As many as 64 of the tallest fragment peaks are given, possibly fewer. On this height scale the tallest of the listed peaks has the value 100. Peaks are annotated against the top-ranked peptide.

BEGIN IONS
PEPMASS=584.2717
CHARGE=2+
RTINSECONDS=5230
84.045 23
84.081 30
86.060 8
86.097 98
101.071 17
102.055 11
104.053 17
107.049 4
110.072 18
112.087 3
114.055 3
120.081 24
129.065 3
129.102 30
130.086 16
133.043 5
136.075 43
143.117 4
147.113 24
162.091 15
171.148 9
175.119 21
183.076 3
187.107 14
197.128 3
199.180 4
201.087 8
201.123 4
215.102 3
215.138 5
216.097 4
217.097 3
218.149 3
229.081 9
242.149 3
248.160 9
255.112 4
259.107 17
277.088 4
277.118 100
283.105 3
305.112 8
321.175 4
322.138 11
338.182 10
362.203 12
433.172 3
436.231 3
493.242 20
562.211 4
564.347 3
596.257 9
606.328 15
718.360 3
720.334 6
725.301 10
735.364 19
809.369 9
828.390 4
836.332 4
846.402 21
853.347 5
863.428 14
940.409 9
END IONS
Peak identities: imm. E-18 (84.045), imm. K-17 (84.081), imm. L/I (86.097), imm. Q (101.071), imm. E (102.055), imm. M (104.053), imm. F (120.081), y1-18 (129.102), y1-17 (130.086), y1 (147.113), int(NT) (216.097), y2 (248.160), a2 (277.118), b2 (305.112), y3 (362.203), b3 (433.172), y4 (493.242), b4 (562.211), y5 (606.328), y6 (735.364), y7-17 (846.402), y7 (863.428)
Shortlist:
1) (+42.01)-DFQELMNTK 0.80
2) other 0.20

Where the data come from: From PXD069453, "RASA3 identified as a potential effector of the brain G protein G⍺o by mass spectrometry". The biological source of the sample is Mus musculus. Sample conditions: material: whole brain lysate immunoprecipitate; treatment: anti-Gαo IP, GTPγS; dose: 100 µM nucleotide; extract: gel plug in-gel tryptic digest. The peptides result from digestion with trypsin. The measurements were made on Q Exactive Plus.